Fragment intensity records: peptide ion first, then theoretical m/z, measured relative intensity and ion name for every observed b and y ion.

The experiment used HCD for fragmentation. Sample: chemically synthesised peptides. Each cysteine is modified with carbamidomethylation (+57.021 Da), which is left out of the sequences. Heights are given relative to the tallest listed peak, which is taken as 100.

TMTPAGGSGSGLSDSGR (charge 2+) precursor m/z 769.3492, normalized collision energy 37
175.119/7% = y1
232.140/4% = y2
233.095/45% = b2
319.172/62% = y3
334.143/9% = b3
434.199/6% = y4
521.231/16% = y5
554.255/3% = y13^2
602.781/32% = y14^2
634.315/5% = y6
653.305/3% = y15^2
691.337/20% = y7
778.369/14% = y8
835.390/33% = y9
922.422/18% = y10
979.444/25% = y11
1036.465/100% = y12
1107.503/68% = y13
1204.555/82% = y14
1305.603/7% = y15

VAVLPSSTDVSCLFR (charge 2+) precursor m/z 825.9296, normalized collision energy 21
171.113/7% = b2
175.119/2% = y1
270.181/63% = b3
322.187/2% = y2
383.265/40% = b4
435.271/1% = y3
480.318/2% = b5
567.350/1% = b6
595.302/2% = y4
634.801/66% = y11^2
654.382/1% = b7
682.334/5% = y5
691.343/33% = y12^2
740.877/5% = y13^2
755.430/1% = b8
776.395/1% = y14^2
781.403/2% = y6
870.457/1% = b9
896.429/3% = y7
969.525/2% = b10
997.477/4% = y8
1056.557/1% = b11
1084.509/3% = y9
1171.541/4% = y10
1216.588/1% = b12
1268.594/100% = y11
1329.672/1% = b13
1381.678/5% = y12
1476.740/1% = b14
1480.746/1% = y13

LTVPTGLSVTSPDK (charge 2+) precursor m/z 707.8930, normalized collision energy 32
147.113/3% = y1
215.139/21% = b2
262.140/1% = y2
314.207/1% = b3
359.193/14% = y3
411.260/1% = b4
446.225/9% = y4
452.243/1% = y9^2
502.767/1% = y10^2
547.272/13% = y5
551.293/79% = y11^2
569.329/1% = b6
600.827/12% = y12^2
646.341/7% = y6
733.373/20% = y7
846.457/5% = y8
903.478/27% = y9
1004.526/24% = y10
1101.579/100% = y11
1200.647/7% = y12
1301.695/2% = y13

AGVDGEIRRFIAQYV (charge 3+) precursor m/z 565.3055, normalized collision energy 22
118.086/16% = y1
129.066/4% = b2
228.134/4% = b3
281.150/19% = y2
343.161/2% = b4
409.208/1% = y3
480.245/1% = y4
551.294/1% = b10^2
583.346/2% = y9^2
607.836/3% = b11^2
643.354/8% = b12^2
647.867/1% = y10^2
676.378/9% = y11^2
707.383/100% = b13^2
733.891/39% = y12^2
783.425/17% = y13^2
788.915/84% = b14^2
811.936/24% = y14^2

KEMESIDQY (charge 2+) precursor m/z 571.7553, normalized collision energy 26
182.081/100% = y1
258.145/4% = b2
310.140/12% = y2
389.185/11% = b3
417.189/10% = b7^2
425.167/6% = y3
518.228/16% = b4
605.260/23% = b5
625.283/3% = y5
718.344/65% = b6
833.371/67% = b7
961.430/70% = b8

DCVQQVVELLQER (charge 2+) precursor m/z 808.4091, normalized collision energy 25
175.119/10% = y1
276.065/49% = b2
304.162/18% = y2
375.133/34% = b3
432.220/45% = y3
503.192/24% = b4
545.304/35% = y4
621.346/14% = y10^2
631.250/28% = b5
658.388/28% = y5
670.880/11% = y11^2
730.319/47% = b6
750.896/6% = y12^2
787.431/59% = y6
829.387/28% = b7
886.499/100% = y7
958.430/13% = b8
985.568/59% = y8
1071.514/12% = b9
1113.626/60% = y9
1184.598/9% = b10
1241.685/31% = y10
1340.753/10% = y11

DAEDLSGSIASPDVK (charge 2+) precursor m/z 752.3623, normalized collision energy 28
147.113/8% = y1
187.071/33% = b2
246.181/17% = y2
316.114/27% = b3
361.208/3% = y3
431.141/58% = b4
458.261/59% = y4
544.225/18% = b5
545.293/37% = y5
616.330/40% = y6
631.257/10% = b6
659.330/1% = y13^2
688.278/3% = b7
729.414/18% = y7
775.310/4% = b8
816.446/18% = y8
873.468/64% = y9
888.395/1% = b9
959.432/2% = b10
960.500/100% = y10
1046.464/2% = b11
1073.584/19% = y11
1188.611/21% = y12
1317.653/4% = y13